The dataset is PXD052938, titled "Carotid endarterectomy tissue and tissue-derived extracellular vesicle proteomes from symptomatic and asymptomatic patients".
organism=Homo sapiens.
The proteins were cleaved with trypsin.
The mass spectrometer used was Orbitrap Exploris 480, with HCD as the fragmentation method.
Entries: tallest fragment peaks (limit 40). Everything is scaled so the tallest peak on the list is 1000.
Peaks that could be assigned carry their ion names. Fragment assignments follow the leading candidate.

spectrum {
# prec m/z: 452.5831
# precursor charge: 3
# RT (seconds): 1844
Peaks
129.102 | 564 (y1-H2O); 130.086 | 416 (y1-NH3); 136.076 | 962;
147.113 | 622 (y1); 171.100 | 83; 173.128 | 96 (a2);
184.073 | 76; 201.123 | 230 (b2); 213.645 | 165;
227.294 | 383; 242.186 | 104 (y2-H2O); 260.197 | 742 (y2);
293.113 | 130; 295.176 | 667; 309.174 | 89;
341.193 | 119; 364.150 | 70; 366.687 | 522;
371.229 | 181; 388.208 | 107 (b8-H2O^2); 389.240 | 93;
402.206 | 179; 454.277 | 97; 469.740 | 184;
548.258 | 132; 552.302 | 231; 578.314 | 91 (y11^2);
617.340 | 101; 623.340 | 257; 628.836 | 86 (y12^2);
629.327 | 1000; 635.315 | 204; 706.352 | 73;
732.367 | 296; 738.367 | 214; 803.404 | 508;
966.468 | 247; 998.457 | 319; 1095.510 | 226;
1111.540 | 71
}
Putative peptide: VTGEVHIGGVM[+15.9949]LK
Probability correct: 90%
Not ruled out: none
Calculated monoisotopic mass: 1354.7279 Da | Mass error: -0.3 ppm | Matched intensity: 28% | Backbone bonds with an ion: 4 of 12 | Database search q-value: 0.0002 | From protein: Fermitin family homolog 2 (FERMT2, Q96AC1) | Residues: 35-47 | Taxon: Homo sapiens | Neutral mass: 1354.727 Da | Residues the ladder does not order: G3-M11